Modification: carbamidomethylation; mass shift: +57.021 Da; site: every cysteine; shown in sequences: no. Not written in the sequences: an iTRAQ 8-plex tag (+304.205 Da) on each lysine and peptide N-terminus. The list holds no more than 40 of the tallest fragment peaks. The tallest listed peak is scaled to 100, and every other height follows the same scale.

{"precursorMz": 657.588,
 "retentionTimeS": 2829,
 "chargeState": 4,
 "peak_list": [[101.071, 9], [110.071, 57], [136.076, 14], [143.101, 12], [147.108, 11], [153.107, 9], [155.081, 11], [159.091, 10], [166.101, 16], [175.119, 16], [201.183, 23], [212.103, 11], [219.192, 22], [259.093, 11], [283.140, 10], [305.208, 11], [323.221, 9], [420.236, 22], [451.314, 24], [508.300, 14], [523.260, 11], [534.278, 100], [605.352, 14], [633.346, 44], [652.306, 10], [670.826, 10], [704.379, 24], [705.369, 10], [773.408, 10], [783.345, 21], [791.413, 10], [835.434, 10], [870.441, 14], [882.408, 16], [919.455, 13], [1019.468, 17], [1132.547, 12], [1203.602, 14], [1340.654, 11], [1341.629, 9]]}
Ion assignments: imm. H = 110.071 | internal PG = 155.081 | y1 = 175.119 | internal PGG = 212.103 | internal PGGA = 283.140 | tag ion = 305.208 | b1 = 420.236 | y5 = 523.260 | b2 = 534.278 | a3 = 605.352 | b3 = 633.346 | y6 = 652.306 | y12++ = 670.826 | b4 = 704.379 | b5-H2O = 773.408 | y7 = 783.345 | b5 = 791.413 | y17++ = 870.441 | y8 = 882.408 | y9 = 1019.468 | y10 = 1132.547 | y11 = 1203.602 | y12 = 1340.654
Leading candidate: DNVASPGGATIHALHVMESGGFR [near certain]
Modified residues: only the fixed ones
Calculated mass: 2626.3229 Da
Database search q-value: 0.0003
Source protein: Pyrroline-5-carboxylate reductase (PYCR2, A0A1L2I8P5)
Taxon: Ctenopharyngodon idella
Measured neutral mass: 2626.323 Da

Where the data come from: Peptides were produced with trypsin as the protease. MS/MS acquired on Q Exactive.